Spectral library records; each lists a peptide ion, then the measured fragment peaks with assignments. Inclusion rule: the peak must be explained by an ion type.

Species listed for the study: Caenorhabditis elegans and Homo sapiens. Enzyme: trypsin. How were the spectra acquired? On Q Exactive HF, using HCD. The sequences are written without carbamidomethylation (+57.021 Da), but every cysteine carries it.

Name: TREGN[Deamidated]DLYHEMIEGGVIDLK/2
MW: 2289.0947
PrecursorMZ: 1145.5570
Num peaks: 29
241.129 9 b2-NH3
260.197 54 y2
375.224 27 y3
488.306 23 y4
559.247 97 b5
608.766 36 b10(2+)
674.280 82 b6
701.418 27 y7
730.830 26 b12(2+)
787.363 9 b7
795.350 26 b13(2+)
852.371 58 b15(2+)
901.906 32 b16(2+)
950.421 24 b8
958.448 11 b17(2+)
1015.961 100 b18(2+)
1072.496 17 b19(2+)
1087.473 20 b9
1136.567 20 precursor-H2O(2+)
1137.037 13 precursor-NH3(2+)
1216.520 24 b10
1340.672 10 y12
1347.554 14 b11
1460.655 16 b12
1589.712 22 b13
1616.824 13 y14
1731.857 25 y15
1802.776 11 b16
2030.913 17 b18
Conf.: 98%